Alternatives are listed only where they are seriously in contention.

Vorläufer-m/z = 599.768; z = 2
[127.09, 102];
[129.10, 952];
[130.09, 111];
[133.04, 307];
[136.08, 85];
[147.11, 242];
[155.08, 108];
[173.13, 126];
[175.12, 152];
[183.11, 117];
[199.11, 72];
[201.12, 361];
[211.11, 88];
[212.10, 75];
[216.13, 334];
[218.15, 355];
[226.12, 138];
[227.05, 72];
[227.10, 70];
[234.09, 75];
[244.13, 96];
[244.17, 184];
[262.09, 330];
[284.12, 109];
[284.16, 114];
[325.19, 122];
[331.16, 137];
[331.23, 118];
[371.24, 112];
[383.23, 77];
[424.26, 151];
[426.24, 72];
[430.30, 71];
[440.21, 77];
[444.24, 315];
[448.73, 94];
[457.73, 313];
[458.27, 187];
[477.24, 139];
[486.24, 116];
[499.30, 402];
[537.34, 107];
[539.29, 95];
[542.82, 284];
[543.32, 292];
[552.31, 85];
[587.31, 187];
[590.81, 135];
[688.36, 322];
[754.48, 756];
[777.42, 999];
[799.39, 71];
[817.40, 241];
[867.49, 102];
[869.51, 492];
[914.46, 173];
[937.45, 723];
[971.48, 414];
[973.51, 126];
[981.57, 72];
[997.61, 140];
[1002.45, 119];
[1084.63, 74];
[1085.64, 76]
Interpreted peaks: y1 +R at 175.12, y4 +YTI at 552.31, y6 +PQ at 777.42, y7 +C(+57.02) at 937.45, b2 +TC(+57.02) at 262.09, y3-H2O at 371.24, a2 at 234.09, imm(C(cam)) at 133.04, imm(Y) at 136.08
Putative IDs:
  TC(+57.02)C(+57.02)PQYTIR, 0.98
Molecular formula: C49H79N15O16S2; Explained intensity: 21%; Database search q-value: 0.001; Protein match: Arginyl-tRNA--protein transferase 1 (Ate1, A0A8C2MA08); Position in protein: 70-78; Stretches of unproven order: T1-C2, P4-Q5, Y6-I8
Further peaks fit a co-eluting peptide: LSKDPNIVIAK (2+), giving y1 at 147.11, b2 at 201.12, y2 at 218.15, y3 at 331.23, y4 at 430.30, b4 at 444.24, y7 at 754.48, b8 at 867.49, y8 at 869.51, y10 at 1084.63

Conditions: The sample analysed here came from Cricetulus griseus. Experimental condition: strain: CHO-K1 (monoclonal antibody producing); material: cells; medium: SFM-II; treatment: 37 °C (no shift). The enzyme used for digestion was trypsin. Instrument: Orbitrap Eclipse (fragmentation by HCD).